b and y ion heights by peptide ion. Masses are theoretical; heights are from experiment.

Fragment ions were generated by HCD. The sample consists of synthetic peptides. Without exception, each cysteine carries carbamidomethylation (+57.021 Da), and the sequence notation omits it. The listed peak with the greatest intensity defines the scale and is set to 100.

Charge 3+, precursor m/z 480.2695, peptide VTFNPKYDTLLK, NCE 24
147.113 2 y_1
201.123 9 b_2
260.197 1 y_2
474.329 2 y_4
489.287 8 y_8 2+
546.308 6 y_9 2+
619.843 59 y_10 2+
670.366 100 y_11 2+
752.419 3 y_6
977.567 7 y_8

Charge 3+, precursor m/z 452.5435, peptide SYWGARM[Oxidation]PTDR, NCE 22
175.119 1 y_1
251.103 9 b_2
431.714 2 y_7 2+
437.182 1 b_3
460.224 27 y_8 2+
488.246 1 y_4
553.264 100 y_9 2+
634.796 2 y_10 2+
635.282 2 y_5

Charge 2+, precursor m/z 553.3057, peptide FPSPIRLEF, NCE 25
166.086 8 y_1
245.128 25 b_2
332.160 19 b_3
387.729 14 y_6 2+
431.245 16 y_7 2+
470.766 20 b_8 2+
479.771 100 y_8 2+
564.314 4 y_4
677.398 4 y_5
698.398 1 b_6
774.451 48 y_6
811.482 2 b_7
861.483 60 y_7
940.525 5 b_8
958.536 11 y_8

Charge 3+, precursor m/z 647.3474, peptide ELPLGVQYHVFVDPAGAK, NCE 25
243.134 21 b_2
443.261 29 y_5
520.780 3 y_10 2+
558.288 3 y_6
657.357 6 y_7
666.341 12 y_12 2+
715.875 9 y_13 2+
744.386 71 y_14 2+
800.928 24 y_15 2+
804.425 12 y_8
849.454 100 y_16 2+
903.493 3 y_9

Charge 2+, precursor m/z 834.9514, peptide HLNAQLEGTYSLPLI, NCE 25
245.186 5 y_2
342.239 100 y_3
432.222 1 b_8 2+
455.323 4 y_4
482.746 5 b_9 2+
564.289 5 b_5
607.794 6 b_11 2+
664.336 2 b_12 2+
677.373 4 b_6
705.418 1 y_6
712.862 6 b_13 2+
806.416 8 b_7
863.437 2 b_8
964.485 8 b_9
1127.548 7 b_10
1214.580 10 b_11
1327.664 55 b_12

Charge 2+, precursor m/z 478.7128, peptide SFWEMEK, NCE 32
147.113 13 y_1
235.108 14 b_2
276.155 16 y_2
361.663 1 y_5 2+
407.196 42 y_3
421.187 2 b_3
435.197 3 y_6 2+
536.238 28 y_4
722.318 100 y_5
869.386 4 y_6

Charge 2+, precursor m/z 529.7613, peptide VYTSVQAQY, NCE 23
182.081 100 y_1
263.139 20 b_2
310.140 12 y_2
364.187 6 b_3
381.177 17 y_3
451.219 5 b_4
509.235 19 y_4
550.287 14 b_5
678.346 23 b_6
749.383 10 b_7
796.384 17 y_7
877.441 41 b_8

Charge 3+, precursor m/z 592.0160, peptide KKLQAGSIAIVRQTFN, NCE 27
129.102 35 b_2 2+
133.061 89 y_1
257.197 4 b_2
280.129 20 y_2
357.219 4 b_7 2+
370.281 4 b_3
413.761 18 b_8 2+
439.248 9 y_7 2+
449.279 36 b_9 2+
505.821 18 b_10 2+
555.356 3 b_11 2+
569.377 8 b_5
633.406 11 b_12 2+
665.337 22 y_5
697.436 16 b_13 2+
713.430 15 b_7
747.959 53 b_14 2+
764.405 45 y_6
821.494 100 b_15 2+
823.473 4 y_15 2+
826.515 17 b_8
877.489 37 y_7
897.552 23 b_9
948.526 33 y_8
1010.636 7 b_10

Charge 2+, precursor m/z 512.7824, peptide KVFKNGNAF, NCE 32
166.086 90 y_1
228.171 17 b_2
237.123 29 y_2
375.239 18 b_3
394.724 6 b_7 2+
430.243 12 b_8 2+
503.334 4 b_4
522.231 6 y_5
650.326 21 y_6
674.398 7 b_6
788.441 14 b_7
797.394 100 y_7
859.478 15 b_8
896.462 50 y_8

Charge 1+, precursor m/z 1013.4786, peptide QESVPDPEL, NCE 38
258.108 21 b_2
261.145 10 y_2
345.140 20 b_3
358.197 100 y_3
473.224 11 y_4
570.277 9 y_5

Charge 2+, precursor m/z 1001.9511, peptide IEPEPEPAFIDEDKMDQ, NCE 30
147.076 22 y_1
243.134 50 b_2
262.103 17 y_2
340.187 8 b_3
393.144 6 y_3
469.229 12 b_4
521.239 16 y_4
636.266 13 y_5
654.792 78 y_11 2+
695.325 10 b_6
765.308 17 y_6
767.840 85 y_13 2+
880.335 44 y_7
880.888 84 y_15 2+
993.419 29 y_8
1140.488 26 y_9
1211.525 8 y_10
1308.578 100 y_11
1534.673 56 y_13
1760.768 7 y_15